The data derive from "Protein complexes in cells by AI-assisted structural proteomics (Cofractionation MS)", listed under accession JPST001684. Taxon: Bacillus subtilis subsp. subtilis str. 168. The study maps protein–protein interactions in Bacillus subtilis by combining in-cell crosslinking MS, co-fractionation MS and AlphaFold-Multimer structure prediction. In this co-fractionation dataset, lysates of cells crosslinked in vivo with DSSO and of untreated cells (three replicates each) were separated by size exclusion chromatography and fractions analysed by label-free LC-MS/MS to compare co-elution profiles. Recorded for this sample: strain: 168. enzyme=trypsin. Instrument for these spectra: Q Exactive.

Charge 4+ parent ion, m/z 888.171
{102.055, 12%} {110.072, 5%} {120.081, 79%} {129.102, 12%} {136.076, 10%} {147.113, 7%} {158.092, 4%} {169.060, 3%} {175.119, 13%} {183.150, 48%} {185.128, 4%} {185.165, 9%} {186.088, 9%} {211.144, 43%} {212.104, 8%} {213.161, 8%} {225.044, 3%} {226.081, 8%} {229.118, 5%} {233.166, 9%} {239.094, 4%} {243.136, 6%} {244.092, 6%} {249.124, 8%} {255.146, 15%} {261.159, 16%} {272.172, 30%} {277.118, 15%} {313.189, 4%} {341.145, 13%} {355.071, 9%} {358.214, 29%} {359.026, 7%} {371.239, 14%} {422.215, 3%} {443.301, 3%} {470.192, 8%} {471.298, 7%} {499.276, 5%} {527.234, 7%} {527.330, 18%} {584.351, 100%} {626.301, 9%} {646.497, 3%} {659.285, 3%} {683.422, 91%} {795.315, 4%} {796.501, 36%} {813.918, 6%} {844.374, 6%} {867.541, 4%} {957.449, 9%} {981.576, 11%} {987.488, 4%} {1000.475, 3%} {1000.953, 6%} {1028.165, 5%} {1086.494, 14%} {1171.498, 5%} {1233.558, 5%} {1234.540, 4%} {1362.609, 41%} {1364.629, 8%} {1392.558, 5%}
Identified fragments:
y1 +R	175.119
y2 +P	272.172
y3 +V	371.239
y5 +GV	527.330
y6 +G	584.351
y7 +V	683.422
y8 +I	796.501
y9 +A	867.541
y10 +N	981.576
b2 +GQ	186.088
b5 +FGH	527.234
b6 +V	626.301
b7 +W(diox)	844.374
b8 +I	957.449
b9 +E	1086.494
b10 +F	1233.558
b11 +E	1362.609
y2-NH3	255.146
b2-NH3	169.060
a2	158.092
int(AI)	185.128
int(IV-CO)	185.165
int(PN)	212.104
int(IV)	213.161
int(NE-H2O)	226.081
int(NE)	244.092
int(EF-CO)	249.124
int(EF)	277.118
int(VGGV)	313.189
int(EPN)	341.145
imm(E)	102.055
imm(H)	110.072
imm(F)	120.081
Proposed peptide: GQFGHVW(diox)IEFEPNEEGAGFEFENAIVGGVVPR
Match confidence: high, 90%
Modifications: dioxidation on W7 | Monoisotopic mass: 3548.6637 Da | Matched intensity: 68% | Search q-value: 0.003 | Neutral mass: 3548.655 Da